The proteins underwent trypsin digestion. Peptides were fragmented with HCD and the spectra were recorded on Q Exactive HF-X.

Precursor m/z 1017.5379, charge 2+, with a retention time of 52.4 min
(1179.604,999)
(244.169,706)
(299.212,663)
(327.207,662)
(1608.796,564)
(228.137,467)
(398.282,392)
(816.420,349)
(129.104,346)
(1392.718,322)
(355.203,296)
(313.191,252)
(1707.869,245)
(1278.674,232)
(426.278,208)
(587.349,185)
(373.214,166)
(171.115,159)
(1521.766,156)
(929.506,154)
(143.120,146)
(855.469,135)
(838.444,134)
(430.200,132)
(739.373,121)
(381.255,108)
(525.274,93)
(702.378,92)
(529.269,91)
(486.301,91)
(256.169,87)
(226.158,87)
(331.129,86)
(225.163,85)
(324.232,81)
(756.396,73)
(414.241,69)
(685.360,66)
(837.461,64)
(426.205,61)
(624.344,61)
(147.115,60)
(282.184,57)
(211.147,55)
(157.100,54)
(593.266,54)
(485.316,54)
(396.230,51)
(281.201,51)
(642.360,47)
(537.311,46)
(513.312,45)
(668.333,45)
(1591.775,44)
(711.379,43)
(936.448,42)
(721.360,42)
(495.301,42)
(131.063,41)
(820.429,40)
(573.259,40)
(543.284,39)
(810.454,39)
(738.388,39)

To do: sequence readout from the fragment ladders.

A neutral mass of 2033.061 Da follows from the precursor at m/z 1017.5379 with charge 2+.

Reading the y ions from the C-terminus, with water plus a proton (19.018) as the start:
y1 147.115: +128.097 = K
y2 244.169: +97.054 = P
y3 373.214: +129.045 = E
y4 486.301: +113.087 = L/I
y5 587.349: +101.048 = T
y6 702.378: +115.029 = D
y7 816.420: +114.042 = N
y8 929.506: +113.086 = L/I
y10 1179.604: +250.098 = tentatively S + Y, order unknown
y11 1278.674: +99.070 = V
y12 1392.718: +114.044 = N
y13 1521.766: +129.048 = E
y14 1608.796: +87.030 = S
y15 1707.869: +99.073 = V
Remainder from the last y ion to MH+: 326.20 = a gap, not read here

b ions read from the N-terminal end; the starting point is a proton (1.007):
b2 171.115: +170.108 = tentatively A + V, or G + L/I, order unknown
b3 228.137: +57.022 = G
b4 327.207: +99.070 = V
b5 426.278: +99.071 = V
b6 513.312: +87.034 = S
b7 642.360: +129.048 = E
b8 756.396: +114.036 = N
b9 855.469: +99.073 = V

Together the steps give <gap 170.108>GVVSENV<gap 250.098>LNDTLEPK, with each open stretch written as its mass. I and L are not distinguished.

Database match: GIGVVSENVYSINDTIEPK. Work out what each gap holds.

170.108 Da is GI, whose residues add up to 170.106.
250.098 Da is YS, whose residues add up to 250.095.
The whole peptide comes to 2033.032 Da, against 2033.061 measured.

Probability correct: 0.99
Fragment ions: y10+ = 1179.60 | y2+ = 244.17 | a4+ = 299.21 | b4+ = 327.21 | y14+ = 1608.80 | b3+ = 228.14 | a5+ = 398.28 | y7+ = 816.42 | y1-H2O+ = 129.10 | y12+ = 1392.72 | y3-H2O+ = 355.20 | y15+ = 1707.87 | y11+ = 1278.67 | b5+ = 426.28 | y5+ = 587.35 | y3+ = 373.21 | b2+ = 171.12 | y13+ = 1521.77 | y8+ = 929.51 | a2+ = 143.12 | b9+ = 855.47 | b9-NH3+ = 838.44 | VSEN internal = 430.20 | b8-NH3+ = 739.37 | y6+ = 702.38 | y4+ = 486.30 | GVV internal = 256.17 | y2-H2O+ = 226.16 | SEN internal = 331.13 | b8+ = 756.40 | b9-H2O+ = 837.46 | b7-H2O+ = 624.34 | y1+ = 147.12 | GV internal = 157.10 | a6+ = 485.32 | b7+ = 642.36 | b6+ = 513.31 | y14-NH3+ = 1591.78 | b6-H2O+ = 495.30 | b8-H2O+ = 738.39